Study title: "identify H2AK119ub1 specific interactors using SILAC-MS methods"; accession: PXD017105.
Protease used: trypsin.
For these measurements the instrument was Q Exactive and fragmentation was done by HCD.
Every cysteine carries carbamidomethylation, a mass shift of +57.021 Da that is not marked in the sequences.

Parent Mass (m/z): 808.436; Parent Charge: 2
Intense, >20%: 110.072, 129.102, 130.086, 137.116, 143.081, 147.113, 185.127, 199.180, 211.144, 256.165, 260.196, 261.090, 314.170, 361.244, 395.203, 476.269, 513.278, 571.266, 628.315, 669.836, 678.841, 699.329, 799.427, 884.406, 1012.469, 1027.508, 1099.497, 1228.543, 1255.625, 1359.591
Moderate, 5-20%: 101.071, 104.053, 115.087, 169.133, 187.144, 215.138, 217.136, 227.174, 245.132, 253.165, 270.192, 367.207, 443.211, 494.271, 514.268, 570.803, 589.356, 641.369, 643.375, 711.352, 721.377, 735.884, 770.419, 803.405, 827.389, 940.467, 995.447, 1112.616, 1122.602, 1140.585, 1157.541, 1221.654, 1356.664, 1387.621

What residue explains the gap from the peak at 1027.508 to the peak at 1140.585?
Observed difference: 113.077. Matching residue: leucine or isoleucine (L/I). Residue mass: 113.084.

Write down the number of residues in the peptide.
13 residues in total.

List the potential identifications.
LRNEKEQELDTLK
Posterior probability: 99%

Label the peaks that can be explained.
y1+ 147.113
y2+ 260.196
y3+ 361.244
y4+ 476.269
y5+ 589.356
b2+ 270.192
b4+ 513.278
b5+ 641.369
b6+ 770.419
b8+ 1027.508
b8++ 514.268
b9+ 1140.585
b9++ 570.803
b10+ 1255.625
b10++ 628.315
b11+ 1356.664
b11++ 678.841
y1-H2O+ 129.102
y1-NH3+ 130.086
b2-NH3+ 253.165
b3-NH3+ 367.207
b9-H2O+ 1122.602
b11-H2O++ 669.836
precursor-H2O++ 799.427
imm(Q) 101.071